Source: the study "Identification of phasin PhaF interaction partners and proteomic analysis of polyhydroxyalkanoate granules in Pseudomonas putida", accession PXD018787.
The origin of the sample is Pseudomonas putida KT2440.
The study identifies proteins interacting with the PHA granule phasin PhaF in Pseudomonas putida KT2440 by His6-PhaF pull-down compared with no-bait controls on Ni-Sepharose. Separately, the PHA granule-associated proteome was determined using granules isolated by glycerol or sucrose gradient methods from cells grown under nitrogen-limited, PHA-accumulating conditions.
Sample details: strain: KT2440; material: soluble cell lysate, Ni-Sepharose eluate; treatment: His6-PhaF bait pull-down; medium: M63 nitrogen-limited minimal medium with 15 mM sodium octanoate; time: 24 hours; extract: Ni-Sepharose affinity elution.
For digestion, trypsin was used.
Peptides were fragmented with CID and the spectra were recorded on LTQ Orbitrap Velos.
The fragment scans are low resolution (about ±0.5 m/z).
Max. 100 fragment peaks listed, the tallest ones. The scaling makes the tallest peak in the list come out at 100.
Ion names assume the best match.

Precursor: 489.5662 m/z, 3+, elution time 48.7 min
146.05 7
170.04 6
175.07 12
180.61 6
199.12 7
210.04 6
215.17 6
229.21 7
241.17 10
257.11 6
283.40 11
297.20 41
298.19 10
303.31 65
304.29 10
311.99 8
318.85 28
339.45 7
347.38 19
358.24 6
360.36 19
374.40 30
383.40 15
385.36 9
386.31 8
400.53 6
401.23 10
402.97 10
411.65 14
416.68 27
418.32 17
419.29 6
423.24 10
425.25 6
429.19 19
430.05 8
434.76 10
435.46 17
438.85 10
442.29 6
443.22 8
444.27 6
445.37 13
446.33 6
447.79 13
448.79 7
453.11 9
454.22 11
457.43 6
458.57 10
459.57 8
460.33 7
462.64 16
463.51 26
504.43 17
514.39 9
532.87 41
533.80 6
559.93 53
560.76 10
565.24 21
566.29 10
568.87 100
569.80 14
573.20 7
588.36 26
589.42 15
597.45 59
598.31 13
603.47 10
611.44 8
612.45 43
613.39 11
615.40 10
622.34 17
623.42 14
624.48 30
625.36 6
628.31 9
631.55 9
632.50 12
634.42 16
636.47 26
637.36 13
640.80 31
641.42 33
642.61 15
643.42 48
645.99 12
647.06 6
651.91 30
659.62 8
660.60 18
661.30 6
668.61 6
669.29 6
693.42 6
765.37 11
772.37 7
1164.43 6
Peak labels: 175.07 -> y1 | 283.40 -> y4 2+ | 303.31 -> y2 | 318.85 -> y5 2+ | 374.40 -> y6-H2O 2+ | 383.40 -> y6 2+ | 401.23 -> y3-NH3 | 418.32 -> y3 | 419.29 -> y3 13C | 442.29 -> b3-H2O | 447.79 -> y7 2+ | 504.43 -> y8 2+ | 565.24 -> y4 | 566.29 -> y4 13C | 573.20 -> b4 | 597.45 -> y9 2+ | 636.47 -> y5 | 637.36 -> y5 13C | 640.80 -> y10 2+ | 765.37 -> y6 | 1164.43 -> b9
Possible peptides: {"WSE[Carbamidomethyl]LEEAFDKR": "65%", "[Carbamidomethyl]-WSELEEAFDKR": "5%", "none of these": "30%"}
Positional isomers that this scan does not fully resolve.
Measured neutral mass: 1465.677 Da